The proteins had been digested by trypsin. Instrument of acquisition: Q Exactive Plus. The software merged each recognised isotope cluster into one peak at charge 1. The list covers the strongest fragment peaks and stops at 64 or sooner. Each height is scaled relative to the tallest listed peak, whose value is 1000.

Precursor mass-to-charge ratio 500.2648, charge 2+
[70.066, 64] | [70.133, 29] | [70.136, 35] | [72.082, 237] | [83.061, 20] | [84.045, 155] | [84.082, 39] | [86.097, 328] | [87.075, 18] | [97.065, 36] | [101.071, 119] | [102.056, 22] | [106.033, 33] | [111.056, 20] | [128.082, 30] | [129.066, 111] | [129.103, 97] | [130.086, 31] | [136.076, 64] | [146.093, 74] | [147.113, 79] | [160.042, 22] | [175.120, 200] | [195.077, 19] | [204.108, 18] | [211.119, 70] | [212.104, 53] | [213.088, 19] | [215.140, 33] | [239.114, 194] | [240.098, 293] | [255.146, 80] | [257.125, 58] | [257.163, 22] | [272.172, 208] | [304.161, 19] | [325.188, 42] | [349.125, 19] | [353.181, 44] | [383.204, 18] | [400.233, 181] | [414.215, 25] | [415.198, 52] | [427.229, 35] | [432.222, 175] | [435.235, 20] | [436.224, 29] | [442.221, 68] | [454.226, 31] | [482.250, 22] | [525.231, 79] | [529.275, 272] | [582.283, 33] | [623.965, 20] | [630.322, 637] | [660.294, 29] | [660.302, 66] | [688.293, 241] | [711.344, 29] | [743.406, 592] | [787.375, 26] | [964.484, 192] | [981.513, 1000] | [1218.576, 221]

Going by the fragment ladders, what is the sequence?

Converting the precursor at m/z 500.2648 (2+) to neutral mass gives 998.515 Da.

The y ladder begins at 19.018 (water plus a proton) and is read from the C-terminus:
y1 175.120: +156.102 = R
y2 272.172: +97.052 = P
y3 400.233: +128.061 = Q
y4 529.275: +129.042 = E
y5 630.322: +101.047 = T
y6 743.406: +113.084 = L/I
Between the last y ion and the whole peptide (MH+): 256.12 = maybe Q + Q

That gives {256.12}LTEQPR; these steps do not settle the rest. L stands for leucine or isoleucine, which have the same mass.

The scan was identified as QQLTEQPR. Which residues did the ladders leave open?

QQ weighs 256.117, for the gap of 256.12.
Calculated mass 998.515 Da; observed 998.515 Da.

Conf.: high
Ions assigned: Imm-P = 70.066 | Imm-E-18 = 84.045 | Imm-L/I = 86.097 | a1 = 101.071 | Imm-E = 102.056 | y1 = 175.120 | int LT = 215.140 | b2-18 = 239.114 | b2-17 = 240.098 | y2-17 = 255.146 | b2 = 257.125 | y2 = 272.172 | b3-17 = 353.181 | y3-17 = 383.204 | y3 = 400.233 | y7-18^2+ = 427.229 | b4-17 = 454.226 | y4 = 529.275 | y5 = 630.322 | y6 = 743.406